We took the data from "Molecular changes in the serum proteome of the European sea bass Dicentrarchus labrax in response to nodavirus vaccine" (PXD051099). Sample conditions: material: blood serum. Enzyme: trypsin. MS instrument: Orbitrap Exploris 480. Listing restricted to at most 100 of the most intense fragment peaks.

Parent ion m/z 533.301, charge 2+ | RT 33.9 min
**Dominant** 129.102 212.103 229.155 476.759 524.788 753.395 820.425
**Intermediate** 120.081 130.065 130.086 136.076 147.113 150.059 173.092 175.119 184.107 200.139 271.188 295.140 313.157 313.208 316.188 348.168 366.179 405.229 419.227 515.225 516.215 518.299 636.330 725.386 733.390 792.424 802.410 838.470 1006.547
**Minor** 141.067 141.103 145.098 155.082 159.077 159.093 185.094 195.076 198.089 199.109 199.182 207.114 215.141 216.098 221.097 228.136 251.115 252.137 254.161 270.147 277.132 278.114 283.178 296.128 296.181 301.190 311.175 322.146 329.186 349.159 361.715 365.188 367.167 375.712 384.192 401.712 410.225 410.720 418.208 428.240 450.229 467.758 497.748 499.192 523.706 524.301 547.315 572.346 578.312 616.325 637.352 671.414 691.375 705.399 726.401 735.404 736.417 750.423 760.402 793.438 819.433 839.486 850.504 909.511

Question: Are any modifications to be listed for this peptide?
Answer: None.

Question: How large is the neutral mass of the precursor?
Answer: 1064.587 Da, found by subtracting 1.00728 from the m/z and multiplying the difference by 2.

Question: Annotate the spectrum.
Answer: {"Imm-W": 159.093, "y2": 229.155, "internal PPG": 252.137, "b4++": 254.161, "b2-NH3": 296.181, "b2": 313.208, "y3": 316.188, "b6++": 375.712, "b7-H2O++": 410.225, "b7-NH3++": 410.720, "b7++": 419.227, "b8++": 467.758, "prec-H2O++": 524.301, "prec-NH3++": 524.788, "b5-NH3": 547.315, "b6-NH3": 733.390, "b6": 750.423, "y7": 753.395, "b7-H2O": 819.433, "b7-NH3": 820.425, "y8": 909.511}

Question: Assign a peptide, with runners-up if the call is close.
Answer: RRPPGWSPL (confidence 98%)